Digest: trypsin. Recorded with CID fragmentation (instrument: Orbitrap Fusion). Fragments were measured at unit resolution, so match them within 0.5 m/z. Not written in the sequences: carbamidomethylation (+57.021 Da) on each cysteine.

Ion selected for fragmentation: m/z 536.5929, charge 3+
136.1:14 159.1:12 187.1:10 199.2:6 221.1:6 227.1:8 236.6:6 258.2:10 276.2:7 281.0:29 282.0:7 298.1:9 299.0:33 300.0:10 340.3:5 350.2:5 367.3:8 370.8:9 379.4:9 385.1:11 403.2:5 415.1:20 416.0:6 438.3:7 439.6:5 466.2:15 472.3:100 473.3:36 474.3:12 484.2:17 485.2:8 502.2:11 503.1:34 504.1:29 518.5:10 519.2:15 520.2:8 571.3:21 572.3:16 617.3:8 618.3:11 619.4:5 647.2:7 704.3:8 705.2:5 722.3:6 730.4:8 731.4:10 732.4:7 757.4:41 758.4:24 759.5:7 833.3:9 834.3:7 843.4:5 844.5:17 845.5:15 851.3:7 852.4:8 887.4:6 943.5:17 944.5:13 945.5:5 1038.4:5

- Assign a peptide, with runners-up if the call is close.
  EADSVYGEWVPVEK [0.99]

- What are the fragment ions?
  472.3 is y4+, 757.4 is y6+, 473.3 is y4+ 13C, 758.4 is y6+ 13C, 571.3 is y5+, 484.2 is b5-H2O+, 943.5 is y8+, 519.2 is b9++, 136.1 is imm Y, 159.1 is imm W, 502.2 is b5+, 385.1 is b4-H2O+, 258.2 is y2-H2O+, 379.4 is y6++, 298.1 is b3-H2O+, 617.3 is b11++, 704.3 is y12++ or b7-H2O+, 276.2 is y2+, 851.3 is b8+, 722.3 is b7+, 236.6 is y4++, 403.2 is b4+

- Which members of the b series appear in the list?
  b4, b5, b7, b8, b9 and b11.

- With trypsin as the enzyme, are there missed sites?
  No missed cleavages.

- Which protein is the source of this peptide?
  Protein SON (SON, P18583), residues 2187 to 2200.